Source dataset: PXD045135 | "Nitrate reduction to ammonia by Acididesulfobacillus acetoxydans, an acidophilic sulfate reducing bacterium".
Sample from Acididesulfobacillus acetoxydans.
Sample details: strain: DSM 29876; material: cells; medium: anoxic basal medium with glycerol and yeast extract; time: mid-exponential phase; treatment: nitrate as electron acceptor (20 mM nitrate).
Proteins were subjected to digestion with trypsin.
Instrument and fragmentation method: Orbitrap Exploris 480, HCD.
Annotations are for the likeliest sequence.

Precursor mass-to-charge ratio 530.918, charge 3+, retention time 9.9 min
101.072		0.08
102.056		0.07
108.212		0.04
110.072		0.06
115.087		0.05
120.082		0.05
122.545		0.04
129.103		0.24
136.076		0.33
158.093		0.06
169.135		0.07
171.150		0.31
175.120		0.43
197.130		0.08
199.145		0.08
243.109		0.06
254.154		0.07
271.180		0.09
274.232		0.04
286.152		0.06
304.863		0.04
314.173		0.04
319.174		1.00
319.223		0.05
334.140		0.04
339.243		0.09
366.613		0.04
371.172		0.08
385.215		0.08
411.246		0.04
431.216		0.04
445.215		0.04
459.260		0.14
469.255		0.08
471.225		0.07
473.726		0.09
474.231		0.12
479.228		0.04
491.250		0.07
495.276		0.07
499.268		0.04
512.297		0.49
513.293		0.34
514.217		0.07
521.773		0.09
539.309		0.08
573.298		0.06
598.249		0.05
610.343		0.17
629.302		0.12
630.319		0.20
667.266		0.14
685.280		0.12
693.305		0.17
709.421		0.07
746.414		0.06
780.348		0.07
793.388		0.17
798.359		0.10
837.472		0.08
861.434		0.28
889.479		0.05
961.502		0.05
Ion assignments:
y4: 459.260
y5: 573.298
y6: 630.319
y7: 793.388
b6: 598.249
b7: 685.280
b8: 798.359
y1-H2O: 129.103
b7-H2O: 667.266
b7-H2O 2+: 334.140
b8-H2O: 780.348
imm(Q): 101.072
imm(H): 110.072
imm(Y): 136.076
Possible peptides:
1) HQGMSGSLYGNPNTK [90%]
PTMs: none
Elemental formula: C66H103N21O23S
Matched intensity: 24%
Species: Acididesulfobacillus acetoxydans
Precursor neutral mass: 1589.732 Da